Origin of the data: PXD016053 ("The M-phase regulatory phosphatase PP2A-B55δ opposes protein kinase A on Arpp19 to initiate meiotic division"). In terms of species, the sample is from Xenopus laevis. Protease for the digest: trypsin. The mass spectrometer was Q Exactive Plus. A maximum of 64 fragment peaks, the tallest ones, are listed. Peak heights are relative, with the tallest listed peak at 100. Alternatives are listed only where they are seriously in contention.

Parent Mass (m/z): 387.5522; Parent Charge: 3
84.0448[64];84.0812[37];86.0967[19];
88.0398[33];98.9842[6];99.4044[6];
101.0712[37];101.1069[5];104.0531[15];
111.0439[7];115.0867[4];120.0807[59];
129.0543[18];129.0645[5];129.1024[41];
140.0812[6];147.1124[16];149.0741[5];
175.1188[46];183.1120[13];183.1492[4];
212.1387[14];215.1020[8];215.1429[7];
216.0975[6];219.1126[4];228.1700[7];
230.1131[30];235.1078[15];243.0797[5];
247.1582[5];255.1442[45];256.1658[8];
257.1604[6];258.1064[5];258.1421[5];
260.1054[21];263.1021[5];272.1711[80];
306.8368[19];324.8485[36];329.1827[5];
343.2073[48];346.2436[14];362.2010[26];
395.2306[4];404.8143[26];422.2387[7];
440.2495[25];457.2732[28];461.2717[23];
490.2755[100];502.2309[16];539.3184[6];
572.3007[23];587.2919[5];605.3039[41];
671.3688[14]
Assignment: KVTQVDFAPR - 0.99
Modified residues: none
Precursor mass error: -0.2 ppm
Share of listed intensity explained: 63%
Bond coverage: 7 of 9
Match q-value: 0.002
Specificity: one end was not made by the enzyme
Assigned peaks:
m/z 175.12: y(1)
m/z 272.17: y(2)
m/z 343.21: y(3)
m/z 490.28: y(4)
m/z 605.30: y(5)
m/z 228.17: b(2)
m/z 457.27: b(4)
m/z 671.37: b(6)
m/z 255.14: y(2)-NH3
m/z 587.29: y(5)-H2O
m/z 440.25: b(4)-NH3
m/z 539.32: b(5)-NH3
m/z 101.11: a(1)
m/z 215.10: internal VD
m/z 219.11: internal FA
m/z 230.11: internal TQ
m/z 235.11: internal DF-CO
m/z 263.10: internal DF
m/z 329.18: internal VTQ
m/z 84.04: Imm-Q-NH3
m/z 84.08: Imm-K-NH3
m/z 88.04: Imm-D
m/z 101.07: Imm-Q
m/z 120.08: Imm-F